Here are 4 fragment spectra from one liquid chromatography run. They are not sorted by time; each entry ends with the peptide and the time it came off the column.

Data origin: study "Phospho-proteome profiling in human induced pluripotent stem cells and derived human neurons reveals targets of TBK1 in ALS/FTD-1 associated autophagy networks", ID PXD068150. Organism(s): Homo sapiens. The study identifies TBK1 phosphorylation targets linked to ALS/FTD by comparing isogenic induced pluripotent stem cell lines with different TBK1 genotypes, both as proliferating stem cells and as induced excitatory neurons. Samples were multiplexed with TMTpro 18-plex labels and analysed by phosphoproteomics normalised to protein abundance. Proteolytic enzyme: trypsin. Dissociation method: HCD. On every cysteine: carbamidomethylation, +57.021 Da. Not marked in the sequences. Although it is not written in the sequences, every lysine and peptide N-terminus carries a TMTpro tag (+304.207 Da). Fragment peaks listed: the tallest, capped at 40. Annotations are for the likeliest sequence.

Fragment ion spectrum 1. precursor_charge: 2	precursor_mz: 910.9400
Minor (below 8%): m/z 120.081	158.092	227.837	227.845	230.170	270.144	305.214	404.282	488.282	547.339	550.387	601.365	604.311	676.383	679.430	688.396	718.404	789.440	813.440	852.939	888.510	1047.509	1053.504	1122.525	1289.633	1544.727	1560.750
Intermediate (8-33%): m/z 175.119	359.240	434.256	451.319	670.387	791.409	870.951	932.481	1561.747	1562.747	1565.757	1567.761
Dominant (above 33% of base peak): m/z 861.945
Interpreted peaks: 175.119: y1 | 359.240: y3 | 488.282: y4 | 601.365: y5 | 434.256: b1 | 547.339: b2 | 676.383: b3 | 791.409: b4 | 1053.504: b6 | 158.092: y1-NH3 | 670.387: y6-H3PO4 | 932.481: y8-H3PO4 | 1047.509: y9-H3PO4 | 1289.633: y11-H3PO4 | 1122.525: b7-H3PO4 | 861.945: p-H3PO4^2 | 120.081: imm(F) | 305.214: tag ion
Interpretation: EIEDFDS[Phospho]LEALR (prob. 90%)
Retention time: 191.0 min

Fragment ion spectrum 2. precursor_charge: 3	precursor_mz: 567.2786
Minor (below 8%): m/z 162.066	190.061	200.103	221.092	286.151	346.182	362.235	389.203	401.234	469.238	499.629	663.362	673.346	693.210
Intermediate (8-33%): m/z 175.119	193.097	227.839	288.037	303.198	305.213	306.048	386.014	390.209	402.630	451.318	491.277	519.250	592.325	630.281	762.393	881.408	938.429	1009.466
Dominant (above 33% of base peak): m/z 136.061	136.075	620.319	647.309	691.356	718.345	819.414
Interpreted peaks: 175.119: y1 | 390.209: y3 | 519.250: y4 | 647.309: y5 | 718.345: y6 | 881.408: y7 | 938.429: y8 | 1009.466: y9 | 362.235: b1 | 491.277: b2 | 620.319: b3 | 691.356: b4 | 762.393: b5 | 819.414: b6 | 286.151: y2-NH3 | 630.281: y5-NH3 | 673.346: b4-H2O | 592.325: a3 | 663.362: a4 | 193.097: int. GY-CO | 200.103: int. AQ | 221.092: int. GY | 136.075: imm(Y) | 305.213: tag ion
Interpretation: GEEAAGYAQESQR (prob. 99%)
Retention time: 88.8 min

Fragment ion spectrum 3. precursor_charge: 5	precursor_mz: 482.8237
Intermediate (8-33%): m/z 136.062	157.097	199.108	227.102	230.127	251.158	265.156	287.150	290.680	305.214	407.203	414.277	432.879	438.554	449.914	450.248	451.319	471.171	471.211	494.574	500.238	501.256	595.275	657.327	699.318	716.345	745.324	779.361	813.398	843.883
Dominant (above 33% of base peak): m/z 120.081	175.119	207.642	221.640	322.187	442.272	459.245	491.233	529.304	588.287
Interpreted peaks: 175.119: y1 | 322.187: y2 | 459.245: y3 | 230.127: y3^2 | 588.287: y4 | 716.345: y5 | 813.398: y6 | 407.203: y6^2 | 471.211: y10^3 | 442.272: b1 | 221.640: b1^2 | 529.304: b2 | 265.156: b2^2 | 500.238: b6^2 | 699.318: y5-NH3 | 657.327: y10-H3PO4^2 | 779.361: y12-H3PO4^2 | 843.883: y13-H3PO4^2 | 491.233: b6-H2O^2 | 414.277: a1 | 199.108: int. PE-CO | 227.102: int. PE | 471.171: int. PEED | 120.081: imm(F) | 305.214: tag ion
Interpretation: HSPEEDFRQS[Phospho]PQEHFR (prob. 99%)
Retention time: 94.0 min

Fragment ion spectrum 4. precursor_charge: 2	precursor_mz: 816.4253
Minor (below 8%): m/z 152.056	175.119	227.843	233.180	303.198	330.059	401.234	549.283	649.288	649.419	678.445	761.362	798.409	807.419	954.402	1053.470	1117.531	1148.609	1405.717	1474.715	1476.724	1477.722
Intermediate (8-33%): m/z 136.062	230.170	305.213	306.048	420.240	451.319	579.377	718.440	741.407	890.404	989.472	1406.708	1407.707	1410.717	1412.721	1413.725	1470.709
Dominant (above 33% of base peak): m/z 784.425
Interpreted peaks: 451.319: y1 | 579.377: y2 | 678.445: y3 | 420.240: b1 | 549.283: b2 | 954.402: b5 | 1053.470: b6 | 1148.609: y7-CH4SO | 761.362: b4-CH4SO | 890.404: b5-CH4SO | 989.472: b6-CH4SO | 1117.531: b7-CH4SO | 784.425: p-CH4SO^2 | 807.419: p-H2O^2 | 305.213: tag ion
Interpretation: DEM[Oxidation]EEVQK (prob. 99%)
Retention time: 98.0 min